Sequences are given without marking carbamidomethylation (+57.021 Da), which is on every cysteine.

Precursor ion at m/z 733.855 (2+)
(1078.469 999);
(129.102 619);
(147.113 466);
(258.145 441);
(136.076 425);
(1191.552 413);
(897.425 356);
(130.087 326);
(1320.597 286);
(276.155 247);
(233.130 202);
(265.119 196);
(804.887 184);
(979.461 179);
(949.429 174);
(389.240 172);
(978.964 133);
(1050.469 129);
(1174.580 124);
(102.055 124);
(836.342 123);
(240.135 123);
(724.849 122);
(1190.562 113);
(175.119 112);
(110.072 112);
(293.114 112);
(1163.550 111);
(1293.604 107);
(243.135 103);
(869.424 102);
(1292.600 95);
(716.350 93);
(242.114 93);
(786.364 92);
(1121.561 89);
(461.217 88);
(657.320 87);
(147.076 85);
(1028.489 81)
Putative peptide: YEEEREIEIEK, 99%
Theoretical neutral mass: 1465.6937 Da
Bonds covered: 6 of 10
Source protein: FERM domain-containing protein (DPMN_055454, A0A9D4CQT9)
Peaks accounted for:
ion	m/z
Imm-E	102.055
y1-18	129.102
y1-17	130.087
Imm-Y	136.076
y1	147.113
internal-EI	243.135
y2-18	258.145
a2	265.119
y2	276.155
b2	293.114
y3	389.240
parent-18^2+	724.849
b6	836.342
b7	949.429
a8	1050.469
b8	1078.469
b9	1191.552
a10	1292.600
a10 M+1	1293.604
b10	1320.597

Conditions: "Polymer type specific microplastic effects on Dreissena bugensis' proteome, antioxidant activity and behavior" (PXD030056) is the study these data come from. Species: Dreissena rostriformis bugensis. Recorded for this sample: material: digestive gland. Proteins were subjected to digestion with trypsin. The instrument was Q Exactive HF-X.